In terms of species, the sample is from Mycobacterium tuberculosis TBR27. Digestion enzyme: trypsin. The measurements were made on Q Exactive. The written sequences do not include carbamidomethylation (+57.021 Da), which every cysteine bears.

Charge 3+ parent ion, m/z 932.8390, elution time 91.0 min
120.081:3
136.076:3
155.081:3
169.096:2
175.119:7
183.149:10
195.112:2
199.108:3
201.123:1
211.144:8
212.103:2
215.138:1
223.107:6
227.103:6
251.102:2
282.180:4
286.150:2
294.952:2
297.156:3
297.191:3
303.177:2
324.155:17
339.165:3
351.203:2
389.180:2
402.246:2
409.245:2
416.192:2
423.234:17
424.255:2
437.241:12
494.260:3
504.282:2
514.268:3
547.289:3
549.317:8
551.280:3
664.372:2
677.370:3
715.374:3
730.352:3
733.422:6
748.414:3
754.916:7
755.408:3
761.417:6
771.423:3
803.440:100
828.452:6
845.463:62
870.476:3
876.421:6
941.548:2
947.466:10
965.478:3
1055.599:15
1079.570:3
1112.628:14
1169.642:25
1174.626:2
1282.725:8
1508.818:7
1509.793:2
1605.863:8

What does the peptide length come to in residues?
It has 27 residues.

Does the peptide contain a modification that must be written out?
No, nothing to report.

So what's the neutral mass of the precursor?
2795.495 Da, i.e. (m/z − 1.00728) × 3.

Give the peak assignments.
y(15)^2 = 803.440 | y(7) = 845.463 | y(11) = 1169.642 | PPE internal = 324.155 | y(7)^2 = 423.234 | y(9) = 1055.599 | y(10) = 1112.628 | LPPE internal = 437.241 | PL-28 internal = 183.149 | b(10)-18 = 947.466 | PL internal = 211.144 | y(15) = 1605.863 | y(12) = 1282.725 | y(4) = 549.317 | y(14) = 1508.818 | y(1) = 175.119 | y(14)^2 = 754.916 | b(9)-18 = 876.421 | a(2) = 223.107 | PE internal = 227.103 | PLA internal = 282.180 | b(5)-18 = 514.268 | y(5) = 677.370 | PPELGG internal = 551.280 | imm(F) = 120.081 | y(14)^2 M+1 = 755.408 | PAQ internal = 297.156 | imm(Y) = 136.076 | GP internal = 155.081 | y(6) = 748.414 | PPELG internal = 494.260 | b(10) = 965.478 | PE-28 internal = 199.108 | y(3) = 402.246 | y(2) = 303.177 | GGP internal = 212.103 | PP internal = 195.112 | y(2)-17 = 286.150 | b(2) = 251.102 | PA internal = 169.096

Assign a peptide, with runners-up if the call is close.
SYPLASFGAALLPPELGGPLPAQFVQR
Reliability: 0.99

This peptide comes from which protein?
Uncharacterized GMC-type oxidoreductase Rv0492c (Rv0492c, P9WMV7), residues 10 to 36.

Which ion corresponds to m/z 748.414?
mz=748.414; ion=y(6); description=the last 6 residues (AQFVQR), charge 1+

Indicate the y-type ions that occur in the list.
y1, y2, y3, y4, y5, y6, y7, y9, y10, y11, y12, y14 and y15.